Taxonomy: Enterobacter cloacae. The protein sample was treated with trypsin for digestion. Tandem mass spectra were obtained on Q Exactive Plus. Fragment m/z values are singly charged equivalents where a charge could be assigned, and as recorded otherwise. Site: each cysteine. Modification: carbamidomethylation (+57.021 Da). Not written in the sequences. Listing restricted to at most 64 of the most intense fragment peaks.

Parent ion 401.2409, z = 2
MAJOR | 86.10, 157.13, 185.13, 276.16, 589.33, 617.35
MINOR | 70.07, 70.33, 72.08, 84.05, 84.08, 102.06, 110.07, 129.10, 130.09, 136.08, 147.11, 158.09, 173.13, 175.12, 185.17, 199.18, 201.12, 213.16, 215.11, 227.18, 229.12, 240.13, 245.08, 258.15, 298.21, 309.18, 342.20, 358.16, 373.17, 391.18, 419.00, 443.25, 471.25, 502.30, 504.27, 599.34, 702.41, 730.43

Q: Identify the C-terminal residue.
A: K = lysine.

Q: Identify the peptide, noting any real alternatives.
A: {"AILLDEK": "99%"}

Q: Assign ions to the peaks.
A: 84.05: imm. E-H2O; 84.08: imm. K-NH3; 86.10: imm. L/I; 102.06: imm. E; 129.10: y1-H2O; 130.09: y1-NH3; 147.11: y1; 157.13: a2; 185.13: b2; 199.18: internal IL-CO; 201.12: internal LD-CO; 227.18: internal IL; 229.12: internal LD; 245.08: internal DE; 258.15: y2-H2O; 276.16: y2; 298.21: b3; 309.18: y5 2+; 342.20: internal LLD; 358.16: internal LDE; 373.17: y3-H2O; 391.18: y3; 471.25: internal LLDE; 504.27: y4; 599.34: y5-H2O; 617.35: y5; 730.43: y6

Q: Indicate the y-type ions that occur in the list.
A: y1, y2, y3, y4, y5 and y6.

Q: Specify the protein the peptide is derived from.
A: Aminopeptidase N (DM877_12790, A0A4Q2E5K3), residues 601 to 607 (not unique: other genes encoding it, 5).